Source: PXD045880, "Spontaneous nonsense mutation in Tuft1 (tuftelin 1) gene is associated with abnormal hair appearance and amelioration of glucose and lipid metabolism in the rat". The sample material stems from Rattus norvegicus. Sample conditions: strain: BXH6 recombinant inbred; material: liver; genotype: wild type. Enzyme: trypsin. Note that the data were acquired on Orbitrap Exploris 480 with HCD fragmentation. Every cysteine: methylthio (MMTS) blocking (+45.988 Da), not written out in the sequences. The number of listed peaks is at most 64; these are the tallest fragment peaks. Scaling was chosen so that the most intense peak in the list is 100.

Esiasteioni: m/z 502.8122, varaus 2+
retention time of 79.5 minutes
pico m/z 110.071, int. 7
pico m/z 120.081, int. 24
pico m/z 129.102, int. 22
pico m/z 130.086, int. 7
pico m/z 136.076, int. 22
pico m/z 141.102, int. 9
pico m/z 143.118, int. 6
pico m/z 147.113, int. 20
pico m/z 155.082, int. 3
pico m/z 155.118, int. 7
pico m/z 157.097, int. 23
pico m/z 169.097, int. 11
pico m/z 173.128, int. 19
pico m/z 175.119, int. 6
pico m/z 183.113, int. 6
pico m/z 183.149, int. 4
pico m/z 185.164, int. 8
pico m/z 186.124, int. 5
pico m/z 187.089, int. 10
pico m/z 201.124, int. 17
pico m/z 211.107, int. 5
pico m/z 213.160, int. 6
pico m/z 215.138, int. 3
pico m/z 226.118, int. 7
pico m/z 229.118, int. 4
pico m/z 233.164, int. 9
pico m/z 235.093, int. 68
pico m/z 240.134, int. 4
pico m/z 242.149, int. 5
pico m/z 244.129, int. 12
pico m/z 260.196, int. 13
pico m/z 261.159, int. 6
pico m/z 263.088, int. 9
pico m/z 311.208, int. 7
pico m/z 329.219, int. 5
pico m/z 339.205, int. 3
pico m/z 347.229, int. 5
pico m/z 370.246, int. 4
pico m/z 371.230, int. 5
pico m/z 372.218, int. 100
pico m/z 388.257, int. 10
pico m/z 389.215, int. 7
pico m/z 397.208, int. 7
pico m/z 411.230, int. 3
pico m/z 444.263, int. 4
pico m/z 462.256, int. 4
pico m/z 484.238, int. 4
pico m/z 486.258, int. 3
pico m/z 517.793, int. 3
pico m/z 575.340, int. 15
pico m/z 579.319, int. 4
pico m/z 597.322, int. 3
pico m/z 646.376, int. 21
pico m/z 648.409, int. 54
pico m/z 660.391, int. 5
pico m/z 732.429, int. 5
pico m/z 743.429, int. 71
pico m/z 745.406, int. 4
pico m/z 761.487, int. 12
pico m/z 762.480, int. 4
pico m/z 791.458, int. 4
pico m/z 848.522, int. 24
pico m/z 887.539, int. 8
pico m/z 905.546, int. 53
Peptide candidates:
1. VGSIFLQLK - 99%
Modifications: none
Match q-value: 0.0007
Protein: COMM domain containing 7 (Commd7, A0ABK0LV51)
Location: 220-228
Species: Rattus norvegicus
Measured neutral mass: 1003.610 Da
Order not shown by the fragments: F5-L6
Peak identities: y5 at 648.409; y8 at 905.546; y7 at 848.522; imm F at 120.081; b2 at 157.097; a2 at 129.102; y1 at 147.113; y2 at 260.196; b3 at 244.129; y6 at 761.487; y3 at 388.257; y8-H2O at 887.539; int FLQ at 389.215; b3-H2O at 226.118; y1-NH3 at 130.086; y3-NH3 at 371.230; y3-H2O at 370.246; b4-H2O at 339.205